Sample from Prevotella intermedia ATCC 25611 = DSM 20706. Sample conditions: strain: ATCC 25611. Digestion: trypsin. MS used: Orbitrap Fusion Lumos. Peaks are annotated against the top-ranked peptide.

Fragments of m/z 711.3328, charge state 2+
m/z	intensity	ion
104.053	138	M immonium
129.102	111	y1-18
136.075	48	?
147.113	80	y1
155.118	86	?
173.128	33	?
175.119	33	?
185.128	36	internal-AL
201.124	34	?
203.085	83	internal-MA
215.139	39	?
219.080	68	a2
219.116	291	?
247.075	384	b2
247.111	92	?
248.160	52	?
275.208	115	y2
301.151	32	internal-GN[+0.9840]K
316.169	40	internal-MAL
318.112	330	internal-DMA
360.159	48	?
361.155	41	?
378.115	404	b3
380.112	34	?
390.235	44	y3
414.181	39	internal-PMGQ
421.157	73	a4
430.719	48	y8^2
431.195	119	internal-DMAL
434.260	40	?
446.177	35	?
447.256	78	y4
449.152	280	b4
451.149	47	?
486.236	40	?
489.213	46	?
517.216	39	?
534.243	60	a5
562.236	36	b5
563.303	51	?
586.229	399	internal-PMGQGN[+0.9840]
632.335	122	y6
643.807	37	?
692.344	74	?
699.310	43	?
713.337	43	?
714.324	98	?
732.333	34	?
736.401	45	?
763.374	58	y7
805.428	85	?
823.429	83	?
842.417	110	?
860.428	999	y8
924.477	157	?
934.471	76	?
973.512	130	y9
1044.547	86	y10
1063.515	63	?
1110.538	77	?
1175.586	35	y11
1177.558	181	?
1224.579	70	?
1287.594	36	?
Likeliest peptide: MDMALPMGQGN[+0.9840]KK, 0.98
Error: -0.2 ppm; Intensity explained: 64%; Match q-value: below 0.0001; Precursor neutral mass: 1420.651 Da